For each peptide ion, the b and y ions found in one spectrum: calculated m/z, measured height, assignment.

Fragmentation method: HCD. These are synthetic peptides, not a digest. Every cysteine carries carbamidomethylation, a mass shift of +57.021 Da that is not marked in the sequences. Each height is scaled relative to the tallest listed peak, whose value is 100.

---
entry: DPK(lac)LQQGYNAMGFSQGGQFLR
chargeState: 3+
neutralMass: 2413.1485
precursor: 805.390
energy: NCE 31
peak_mz: [175.119, 288.203, 391.706, 403.219, 413.203, 446.735, 501.748, 520.270, 526.287, 594.288, 614.301, 620.352, 649.819, 654.346, 677.373, 688.319, 782.404, 788.372, 805.432, 839.426, 869.399, 892.464, 944.942, 1001.484, 1002.489, 1039.532, 1096.553, 1116.532, 1187.569, 1227.594, 1298.631, 1318.610, 1375.631, 1412.674, 1522.699]
rel_int: [10.53, 1.54, 0.55, 3.01, 3.42, 0.17, 0.60, 0.06, 3.16, 6.03, 0.20, 0.57, 0.96, 1.43, 7.61, 0.59, 2.32, 1.69, 100.00, 1.84, 0.58, 4.80, 0.75, 0.21, 0.81, 2.33, 7.53, 0.23, 0.88, 1.77, 1.25, 1.23, 0.43, 0.58, 0.24]
ann: ["y_1", "y_2", "b_6^2", "y_7^2", "b_3", "y_8^2", "b_8^2", "y_9^2", "b_4", "b_10^2", "y_11^2", "y_5", "y_12^2", "b_5", "y_6", "b_12^2", "b_6", "y_14^2", "y_7", "b_7", "b_15^2", "y_8", "y_17^2", "y_18^2", "b_8", "y_9", "y_10", "b_9", "b_10", "y_11", "y_12", "b_11", "b_12", "y_13", "b_13"]

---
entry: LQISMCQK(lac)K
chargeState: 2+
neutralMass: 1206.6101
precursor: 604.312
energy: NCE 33
peak_mz: [147.113, 242.150, 347.229, 355.234, 475.287]
rel_int: [22.02, 100.00, 20.81, 3.95, 7.78]
ann: ["y_1", "b_2", "y_2", "b_3", "y_3"]

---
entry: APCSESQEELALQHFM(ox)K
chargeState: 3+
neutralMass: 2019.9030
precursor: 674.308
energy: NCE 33
peak_mz: [147.113, 169.097, 289.641, 294.148, 410.213, 441.217, 445.731, 502.273, 578.276, 631.316, 706.334, 738.861, 819.418, 846.898, 890.455, 1003.539, 1132.582, 1261.625, 1476.715]
rel_int: [52.39, 33.59, 6.12, 29.57, 17.57, 39.77, 17.48, 6.83, 55.47, 43.99, 40.23, 12.14, 61.57, 15.28, 100.00, 40.62, 18.08, 15.34, 7.69]
ann: ["y_1", "b_2", "y_4^2", "y_2", "y_6^2", "y_3", "y_7^2", "y_8^2", "y_4", "y_10^2", "y_5", "y_12^2", "y_6", "y_14^2", "y_7", "y_8", "y_9", "y_10", "y_12"]

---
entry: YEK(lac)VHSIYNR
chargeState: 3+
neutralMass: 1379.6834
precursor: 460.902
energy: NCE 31
peak_mz: [175.119, 226.616, 293.113, 365.182, 395.204, 444.738, 452.225, 493.229, 544.796, 565.309, 609.317, 652.341, 789.400, 888.469]
rel_int: [52.78, 2.31, 19.63, 15.08, 51.03, 19.91, 54.20, 12.74, 92.33, 18.37, 100.00, 88.48, 52.88, 27.47]
ann: ["y_1", "y_3^2", "b_2", "b_5^2", "y_6^2", "y_7^2", "y_3", "b_3", "y_8^2", "y_4", "y_9^2", "y_5", "y_6", "y_7"]

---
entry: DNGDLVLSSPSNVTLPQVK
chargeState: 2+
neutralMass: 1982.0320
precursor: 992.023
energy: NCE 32
peak_mz: [147.113, 230.077, 246.181, 287.099, 374.240, 402.126, 471.293, 515.210, 614.278, 685.424, 901.426, 934.510, 985.568, 1082.620, 1169.652, 1256.684, 1298.622, 1369.769]
rel_int: [19.67, 20.31, 4.35, 10.17, 6.23, 30.49, 100.00, 23.97, 20.03, 9.95, 3.18, 4.21, 2.96, 37.62, 10.89, 50.68, 13.37, 37.16]
ann: ["y_1", "b_2", "y_2", "b_3", "y_3", "b_4", "y_4", "b_5", "b_6", "y_6", "b_9", "y_18^2", "y_9", "y_10", "y_11", "y_12", "b_13", "y_13"]

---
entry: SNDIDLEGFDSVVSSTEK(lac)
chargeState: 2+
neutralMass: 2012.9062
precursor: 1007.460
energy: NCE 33
peak_mz: [202.082, 317.109, 536.256, 545.220, 623.288, 908.457, 1023.484, 1227.574, 1356.617, 1469.701, 1584.728]
rel_int: [30.71, 100.00, 11.09, 14.79, 38.23, 12.61, 18.47, 28.69, 14.67, 15.03, 11.33]
ann: ["b_2", "b_3", "y_4", "b_5", "y_5", "y_8", "y_9", "y_11", "y_12", "y_13", "y_14"]

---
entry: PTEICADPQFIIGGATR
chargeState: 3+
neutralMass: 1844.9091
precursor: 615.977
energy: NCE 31
peak_mz: [175.119, 199.108, 276.167, 287.669, 328.150, 404.225, 441.234, 461.247, 574.331, 601.265, 623.333, 672.302, 687.415, 703.348, 787.329, 834.483, 962.542, 1012.440, 1059.595, 1159.509]
rel_int: [35.96, 8.91, 1.77, 2.58, 28.49, 15.94, 38.18, 95.36, 100.00, 3.45, 7.03, 14.40, 51.61, 2.79, 56.30, 28.32, 2.53, 33.37, 4.07, 12.07]
ann: ["y_1", "b_2", "y_2", "y_6^2", "b_3", "y_4", "b_4", "y_5", "y_6", "b_5", "y_12^2", "b_6", "y_7", "y_13^2", "b_7", "y_8", "y_9", "b_9", "y_10", "b_10"]

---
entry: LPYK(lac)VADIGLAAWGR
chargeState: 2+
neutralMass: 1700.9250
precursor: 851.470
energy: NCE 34
peak_mz: [175.119, 211.144, 232.140, 374.207, 418.220, 489.257, 560.294, 574.324, 664.870, 673.378, 673.392, 730.399, 744.429, 794.928, 843.484, 859.456, 958.510, 1029.548, 1029.562, 1128.616, 1328.732, 1491.795, 1588.848]
rel_int: [10.94, 20.31, 7.78, 9.84, 6.95, 8.11, 18.73, 28.30, 1.68, 11.63, 11.63, 40.92, 2.08, 6.30, 51.86, 7.81, 35.01, 100.00, 100.00, 78.37, 36.13, 32.69, 3.58]
ann: ["y_1", "b_2", "y_2", "b_3", "y_3", "y_4", "y_5", "b_4", "y_12^2", "y_6", "b_5", "y_7", "b_6", "y_14^2", "y_8", "b_7", "y_9", "y_10", "b_9", "y_11", "y_12", "y_13", "y_14"]

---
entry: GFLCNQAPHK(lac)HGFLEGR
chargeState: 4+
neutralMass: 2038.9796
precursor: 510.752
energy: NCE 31
peak_mz: [175.119, 205.097, 232.140, 237.637, 311.171, 318.181, 339.182, 361.183, 408.212, 417.219, 440.898, 474.267, 483.585, 508.270, 521.599, 576.799, 621.336, 625.325, 660.844, 678.357, 710.333, 720.313, 724.873, 781.895, 783.867, 815.416, 861.910, 904.930, 1015.532, 1152.591, 1225.578, 1249.644, 1320.681]
rel_int: [11.45, 54.05, 33.91, 2.79, 1.28, 8.72, 1.45, 20.85, 9.83, 15.65, 0.83, 20.35, 2.65, 13.72, 5.90, 32.20, 8.46, 100.00, 48.00, 23.28, 1.63, 1.08, 10.29, 45.07, 0.72, 28.15, 0.78, 0.81, 10.82, 4.07, 0.24, 11.22, 0.52]
ann: ["y_1", "b_2", "y_2", "y_4^2", "y_5^2", "b_3", "y_8^3", "y_3", "y_7^2", "y_10^3", "y_11^3", "y_4", "y_12^3", "y_8^2", "y_13^3", "y_9^2", "y_5", "y_10^2", "y_11^2", "y_6", "b_12^2", "b_6", "y_12^2", "y_13^2", "b_13^2", "y_7", "y_14^2", "b_15^2", "y_8", "y_9", "b_10", "y_10", "y_11"]